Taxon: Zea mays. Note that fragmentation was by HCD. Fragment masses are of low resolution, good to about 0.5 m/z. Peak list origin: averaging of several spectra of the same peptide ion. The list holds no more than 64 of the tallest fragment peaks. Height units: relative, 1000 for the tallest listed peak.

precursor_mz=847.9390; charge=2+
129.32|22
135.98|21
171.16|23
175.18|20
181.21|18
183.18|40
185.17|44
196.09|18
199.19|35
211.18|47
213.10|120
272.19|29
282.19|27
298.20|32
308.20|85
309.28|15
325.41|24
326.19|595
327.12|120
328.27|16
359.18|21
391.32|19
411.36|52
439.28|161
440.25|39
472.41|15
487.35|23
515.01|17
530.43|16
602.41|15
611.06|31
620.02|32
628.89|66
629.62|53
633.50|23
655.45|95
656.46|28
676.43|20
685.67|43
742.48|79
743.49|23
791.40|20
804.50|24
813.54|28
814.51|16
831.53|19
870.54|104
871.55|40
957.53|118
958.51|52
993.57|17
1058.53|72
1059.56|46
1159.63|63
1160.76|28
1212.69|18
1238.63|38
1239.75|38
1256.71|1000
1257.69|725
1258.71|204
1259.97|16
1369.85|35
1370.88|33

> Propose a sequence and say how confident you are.
DPLLPTTSGASPAGASPR, probability 0.99

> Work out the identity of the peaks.
175.18 = y1+, 185.17 = a2+, 213.10 = b2+, 272.19 = y2+, 298.20 = a3+, 308.20 = b3-H2O+, 326.19 = b3+, 359.18 = y3+, 411.36 = a4+, 439.28 = b4+, 440.25 = b4+ isotope, 487.35 = y5+, 628.89 = y14++, 655.45 = y7+, 656.46 = y7+ isotope, 676.43 = y15-H2O++, 742.48 = y8+, 743.49 = y8+ isotope, 813.54 = y9+, 814.51 = y9+ isotope, 870.54 = y10+, 871.55 = y10+ isotope, 957.53 = y11+, 958.51 = y11+ isotope, 1058.53 = y12+, 1059.56 = y12+ isotope, 1159.63 = y13+, 1160.76 = y13+ isotope, 1238.63 = y14-H2O+, 1256.71 = y14+, 1257.69 = y14+ isotope, 1369.85 = y15+, 1370.88 = y15+ isotope

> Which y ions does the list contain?
y1, y2, y3, y5, y7, y8, y9, y10, y11, y12, y13, y14 and y15.

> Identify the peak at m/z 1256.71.
m/z 1256.71 is labelled y14+, which refers to the last 14 residues (PTTSGASPAGASPR), charge 1+.